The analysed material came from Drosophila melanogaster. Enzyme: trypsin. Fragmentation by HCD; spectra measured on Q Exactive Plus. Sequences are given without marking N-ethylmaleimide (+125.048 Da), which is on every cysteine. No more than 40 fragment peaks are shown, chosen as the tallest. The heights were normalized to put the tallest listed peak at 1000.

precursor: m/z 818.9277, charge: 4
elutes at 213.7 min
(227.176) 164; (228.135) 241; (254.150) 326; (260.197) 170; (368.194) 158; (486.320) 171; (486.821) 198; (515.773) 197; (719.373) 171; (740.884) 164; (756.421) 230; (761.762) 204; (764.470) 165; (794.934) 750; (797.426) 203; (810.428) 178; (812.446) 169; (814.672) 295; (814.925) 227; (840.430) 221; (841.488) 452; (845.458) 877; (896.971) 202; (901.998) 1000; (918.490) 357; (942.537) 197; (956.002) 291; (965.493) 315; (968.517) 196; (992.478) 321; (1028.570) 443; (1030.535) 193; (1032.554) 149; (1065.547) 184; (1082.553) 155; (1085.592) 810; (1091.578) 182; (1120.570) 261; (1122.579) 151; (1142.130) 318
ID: [+42.0106]-VRLESAFNALEAHIIEVQQKLDEESYAK 0.25
Marked peaks:
515.773 b9 2+
719.373 y12 2+
740.884 b13 2+
797.426 b14 2+
814.672 precursor-NH3 4+
814.925 precursor-NH3 4+ iso1
840.430 y14 2+
845.458 b7
896.971 y15 2+
918.490 b16 2+
965.493 y16 2+
1030.535 b9
1065.547 y18 2+
1082.553 y9